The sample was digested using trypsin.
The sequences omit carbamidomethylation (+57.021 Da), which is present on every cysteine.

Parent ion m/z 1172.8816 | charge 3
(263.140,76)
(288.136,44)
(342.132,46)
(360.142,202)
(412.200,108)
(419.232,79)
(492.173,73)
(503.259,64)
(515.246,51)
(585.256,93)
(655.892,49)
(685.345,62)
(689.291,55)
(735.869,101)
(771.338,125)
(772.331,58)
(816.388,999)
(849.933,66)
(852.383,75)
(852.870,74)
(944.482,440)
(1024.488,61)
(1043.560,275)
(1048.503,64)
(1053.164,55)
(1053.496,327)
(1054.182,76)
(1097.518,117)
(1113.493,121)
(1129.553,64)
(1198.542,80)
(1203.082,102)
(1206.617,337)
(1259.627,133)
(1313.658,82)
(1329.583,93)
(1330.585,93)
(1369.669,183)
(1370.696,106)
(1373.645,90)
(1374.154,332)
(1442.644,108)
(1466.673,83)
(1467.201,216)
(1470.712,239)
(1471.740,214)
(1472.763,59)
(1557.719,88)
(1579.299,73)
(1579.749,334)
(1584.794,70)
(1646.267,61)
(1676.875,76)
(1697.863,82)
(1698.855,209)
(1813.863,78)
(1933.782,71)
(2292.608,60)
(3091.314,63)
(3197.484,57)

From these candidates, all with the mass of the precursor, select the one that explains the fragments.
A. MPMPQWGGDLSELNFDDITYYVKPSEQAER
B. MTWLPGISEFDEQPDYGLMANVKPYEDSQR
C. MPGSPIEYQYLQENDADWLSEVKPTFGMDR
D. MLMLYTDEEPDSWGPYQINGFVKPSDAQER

Answer: A (MPMPQWGGDLSELNFDDITYYVKPSEQAER).

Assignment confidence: very likely
Interpreted peaks: 263.140 is YV internal | 342.132 is b3-H2O | 360.142 is b3 | 412.200 is PQW internal | 492.173 is NFDD internal | 503.259 is y4 | 585.256 is b5 | 685.345 is y11^2 | 735.869 is y12^2 | 771.338 is b6 | 816.388 is y7 | 849.933 is y14^2 | 944.482 is y8 | 1043.560 is y9 | 1053.164 is y27^3 | 1113.493 is b10 | 1206.617 is y10 | 1329.583 is b12 | 1330.585 is b12 M+1 | 1369.669 is y11 | 1373.645 is y24^2 | 1442.644 is b13 | 1466.673 is y25^2 | 1470.712 is y12 | 1698.855 is y14 | 1813.863 is y15 | 1933.782 is b17